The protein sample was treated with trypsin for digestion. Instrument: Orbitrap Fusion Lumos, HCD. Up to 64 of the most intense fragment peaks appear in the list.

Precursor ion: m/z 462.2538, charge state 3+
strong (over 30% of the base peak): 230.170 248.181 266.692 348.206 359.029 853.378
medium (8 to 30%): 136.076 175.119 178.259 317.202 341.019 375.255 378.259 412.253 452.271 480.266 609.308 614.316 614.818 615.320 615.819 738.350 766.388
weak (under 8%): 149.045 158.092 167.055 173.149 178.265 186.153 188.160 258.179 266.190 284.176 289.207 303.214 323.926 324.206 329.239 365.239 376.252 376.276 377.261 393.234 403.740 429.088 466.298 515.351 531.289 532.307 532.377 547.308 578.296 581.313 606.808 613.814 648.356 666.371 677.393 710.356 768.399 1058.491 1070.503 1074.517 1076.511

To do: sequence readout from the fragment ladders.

A neutral mass of 1383.740 Da follows from the precursor at m/z 462.2538 with charge 3+.

For the b series, read from the N-terminus and start from a proton (1.007):
b1 317.202: +316.195 = S with the terminal +229.16
b2 480.266: +163.064 = Y
b3 609.308: +129.042 = E
b4 738.350: +129.042 = E
b5 853.378: +115.028 = D
Delta (MH+ - H2O - last b): 513.36 = possibly K(+229.16) + R (order not shown)

That gives (tmt)-SYEED{513.36}; these steps do not settle the rest.

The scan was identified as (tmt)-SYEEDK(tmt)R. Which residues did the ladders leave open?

Gap 513.36 -> K(tmt)R (513.359)
The whole peptide comes to 1383.740 Da, against 1383.740 measured.

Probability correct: 0.99
Identified fragments:
| m/z | ion |
|---|---|
| 175.119 | y1 |
| 532.377 | y2 |
| 266.692 | y2^2 |
| 324.206 | y3^2 |
| 317.202 | b1 |
| 480.266 | b2 |
| 609.308 | b3 |
| 738.350 | b4 |
| 853.378 | b5 |
| 158.092 | y1-NH3 |
| 515.351 | y2-NH3 |
| 258.179 | y2-NH3^2 |
| 289.207 | a1 |
| 452.271 | a2 |
| 581.313 | a3 |
| 710.356 | a4 |
| 136.076 | immonium Y |
| 230.170 | tag ion |